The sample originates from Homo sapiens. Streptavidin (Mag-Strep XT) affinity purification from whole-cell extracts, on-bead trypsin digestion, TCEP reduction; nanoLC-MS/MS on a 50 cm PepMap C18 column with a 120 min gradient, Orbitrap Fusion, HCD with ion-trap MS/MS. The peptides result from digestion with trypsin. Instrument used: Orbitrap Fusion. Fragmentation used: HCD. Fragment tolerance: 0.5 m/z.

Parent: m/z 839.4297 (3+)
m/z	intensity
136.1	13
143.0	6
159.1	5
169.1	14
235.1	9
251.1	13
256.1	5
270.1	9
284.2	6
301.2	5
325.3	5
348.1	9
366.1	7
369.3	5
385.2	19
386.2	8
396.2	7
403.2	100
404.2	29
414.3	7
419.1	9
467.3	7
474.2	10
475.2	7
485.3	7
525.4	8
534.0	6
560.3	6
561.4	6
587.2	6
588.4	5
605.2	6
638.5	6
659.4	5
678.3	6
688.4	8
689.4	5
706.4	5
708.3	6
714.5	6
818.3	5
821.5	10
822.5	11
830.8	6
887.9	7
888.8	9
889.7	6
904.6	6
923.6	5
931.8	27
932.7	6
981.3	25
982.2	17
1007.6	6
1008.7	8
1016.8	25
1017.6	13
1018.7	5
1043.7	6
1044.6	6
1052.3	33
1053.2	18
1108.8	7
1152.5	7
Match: AAASLAAVSGTAAASLGSAQPTDLGAHK and a sodium ion in place of a proton (+21.982 Da), position not fixed by the fragments, probability 40%
Neutral mass: 2515.267 Da
Ions assigned:
* 284.2 = y2 +HK
* 525.4 = y5 +LGA
* 887.9 = y19++
* 931.8 = y20++ +S
* 981.3 = y21++ +V
* 1016.8 = y22++ +A
* 1052.3 = y23++ +A
* 143.0 = b2 +AA
* 301.2 = b4 +AS
* 414.3 = b5 +L
* 485.3 = b6 +A
* 396.2 = b5-H2O
* 467.3 = b6-H2O